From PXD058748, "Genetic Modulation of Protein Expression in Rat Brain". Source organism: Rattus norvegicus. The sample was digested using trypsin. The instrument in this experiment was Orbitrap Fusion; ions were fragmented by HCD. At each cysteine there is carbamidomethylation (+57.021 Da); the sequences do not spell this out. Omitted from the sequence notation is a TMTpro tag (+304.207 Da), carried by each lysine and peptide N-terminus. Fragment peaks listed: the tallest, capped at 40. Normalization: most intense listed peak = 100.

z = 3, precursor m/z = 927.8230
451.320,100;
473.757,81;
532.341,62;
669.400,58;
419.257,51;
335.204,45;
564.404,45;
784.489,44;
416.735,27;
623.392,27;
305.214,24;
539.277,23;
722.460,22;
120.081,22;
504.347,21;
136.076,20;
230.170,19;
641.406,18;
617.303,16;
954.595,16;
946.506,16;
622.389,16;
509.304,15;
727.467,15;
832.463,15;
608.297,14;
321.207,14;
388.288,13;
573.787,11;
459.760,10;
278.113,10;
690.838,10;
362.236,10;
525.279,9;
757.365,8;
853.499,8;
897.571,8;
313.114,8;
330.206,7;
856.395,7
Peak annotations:
120.081 imm F
136.076 imm Y
278.113 int YN
305.214 whole tag
335.204 b3++
416.735 b4++
419.257 b1
451.320 y1
473.757 b5++
504.347 a2
532.341 b2
539.277 b6++
564.404 y2
573.787 b7-H2O++
617.303 b8-H2O++
641.406 a3
669.400 b3
690.838 b9-H2O++
727.467 y3
784.489 y4
832.463 b4
856.395 b12-NH3++
897.571 y5
946.506 b5
954.595 y6
Suggested sequence: NIHYNMSSFNESVGLGYLK (high)
Molecular formula: C113[13C]14H195N27[15N]4O36S
Calculated mass: 2780.4453 Da
Precursor error: +0.7 ppm
Share of listed intensity explained: 79%
Backbone bonds with an ion: 12 of 18
Residues whose order the peaks leave open: S7-V13